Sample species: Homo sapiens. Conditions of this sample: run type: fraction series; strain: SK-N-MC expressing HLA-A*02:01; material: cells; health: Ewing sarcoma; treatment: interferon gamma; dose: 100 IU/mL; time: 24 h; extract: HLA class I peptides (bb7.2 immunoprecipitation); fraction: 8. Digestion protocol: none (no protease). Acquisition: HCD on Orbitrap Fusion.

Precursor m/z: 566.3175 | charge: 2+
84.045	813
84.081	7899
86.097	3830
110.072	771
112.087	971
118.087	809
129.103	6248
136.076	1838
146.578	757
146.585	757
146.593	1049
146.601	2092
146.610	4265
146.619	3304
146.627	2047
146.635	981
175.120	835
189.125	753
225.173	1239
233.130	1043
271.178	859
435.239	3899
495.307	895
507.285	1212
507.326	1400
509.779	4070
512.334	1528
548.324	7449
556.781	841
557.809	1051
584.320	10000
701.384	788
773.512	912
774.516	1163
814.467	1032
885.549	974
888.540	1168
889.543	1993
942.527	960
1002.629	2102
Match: RLAQDPYRL - possible
Annotated peaks: y4 (548.324) | b5 (584.320) | y2-17 (271.178) | parent-17^2+ (557.809) | imm(Q-17) (84.045) | imm(L/I) (86.097) | imm(R-17) (112.087) | imm(Y) (136.076)